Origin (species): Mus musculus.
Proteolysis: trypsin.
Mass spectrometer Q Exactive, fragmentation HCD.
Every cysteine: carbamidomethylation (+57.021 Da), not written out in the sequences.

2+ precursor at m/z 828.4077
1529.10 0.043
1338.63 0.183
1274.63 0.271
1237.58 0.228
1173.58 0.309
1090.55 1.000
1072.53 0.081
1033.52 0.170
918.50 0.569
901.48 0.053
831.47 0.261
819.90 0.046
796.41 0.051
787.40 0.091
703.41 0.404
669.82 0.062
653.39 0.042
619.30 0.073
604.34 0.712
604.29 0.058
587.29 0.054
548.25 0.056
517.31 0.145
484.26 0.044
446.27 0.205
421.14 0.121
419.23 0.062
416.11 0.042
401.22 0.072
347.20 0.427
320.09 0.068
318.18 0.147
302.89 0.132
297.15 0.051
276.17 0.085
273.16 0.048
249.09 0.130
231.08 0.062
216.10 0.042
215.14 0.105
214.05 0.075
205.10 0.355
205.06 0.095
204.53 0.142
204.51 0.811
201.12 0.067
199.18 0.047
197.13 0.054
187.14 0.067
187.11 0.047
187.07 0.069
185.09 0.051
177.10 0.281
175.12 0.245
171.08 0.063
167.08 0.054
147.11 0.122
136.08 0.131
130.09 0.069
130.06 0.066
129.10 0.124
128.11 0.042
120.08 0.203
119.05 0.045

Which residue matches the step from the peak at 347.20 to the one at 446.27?
The gap is 99.07, which matches valine (V), residue mass 99.07.

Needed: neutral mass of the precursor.
Result 1654.801 Da; calc: (m/z − 1.00728) × 2.

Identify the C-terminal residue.
The residue is arginine (R).

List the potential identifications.
GFLTM(+15.99)GDSQVSAVATR, 99%

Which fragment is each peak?
120.08  F immonium
175.12  y1
177.10  a2
187.11  internal VS
187.14  internal LT-CO
197.13  internal LT-H2O
205.06  internal M(+15.99)G
205.10  b2
215.14  internal LT
216.10  internal SQ
231.08  internal TM(+15.99)-H2O
249.09  internal TM(+15.99)
276.17  y2
318.18  b3
320.09  internal M(+15.99)GD
347.20  y3
401.22  b4-H2O
419.23  b4
421.14  internal TM(+15.99)GD
446.27  y4
517.31  y5
548.25  b5-H2O
587.29  y12-CH4SO 2+
604.34  y6
619.30  y12 2+
669.82  y13 2+
703.41  y7
796.41  precursor-CH4SO 2+
819.90  precursor-NH3 2+
831.47  y8
918.50  y9
1033.52  y10
1072.53  y11-H2O
1090.55  y11
1173.58  y12-CH4SO
1237.58  y12
1274.63  y13-CH4SO
1338.63  y13

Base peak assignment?
For m/z 1090.55, the assignment is y11: the last 11 residues (GDSQVSAVATR), charge 1+.

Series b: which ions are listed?
b2, b3 and b4.

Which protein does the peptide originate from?
Isoform 3 of Titin (Ttn, A2ASS6-3), residues 5370 to 5385 (not unique: other genes encoding it, 1).